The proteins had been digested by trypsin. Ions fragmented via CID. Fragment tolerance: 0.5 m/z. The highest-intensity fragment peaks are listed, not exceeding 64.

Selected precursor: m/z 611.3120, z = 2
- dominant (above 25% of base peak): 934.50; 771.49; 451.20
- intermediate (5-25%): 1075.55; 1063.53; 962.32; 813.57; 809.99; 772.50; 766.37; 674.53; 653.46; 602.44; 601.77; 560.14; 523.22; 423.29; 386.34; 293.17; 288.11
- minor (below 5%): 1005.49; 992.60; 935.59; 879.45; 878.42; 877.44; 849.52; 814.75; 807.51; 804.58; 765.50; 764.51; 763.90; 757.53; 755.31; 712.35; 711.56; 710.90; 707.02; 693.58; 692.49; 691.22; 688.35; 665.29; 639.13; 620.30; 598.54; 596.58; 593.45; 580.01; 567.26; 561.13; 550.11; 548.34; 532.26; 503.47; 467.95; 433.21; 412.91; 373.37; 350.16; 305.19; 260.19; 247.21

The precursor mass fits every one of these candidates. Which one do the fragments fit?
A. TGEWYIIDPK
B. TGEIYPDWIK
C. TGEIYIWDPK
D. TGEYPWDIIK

Candidate D.

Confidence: 99%
Assignments: 373.37 y3+, 674.53 y5+, 771.49 y6+, 386.34 y6++, 934.50 y7+, 1063.53 y8+, 532.26 y8++, 288.11 b3+, 451.20 b4+, 548.34 b5+, 1075.55 b9+, 433.21 b4-H2O+, 423.29 a4+, 602.44 precursor-H2O++, 772.50 y6+ isotope, 935.59 y7+ isotope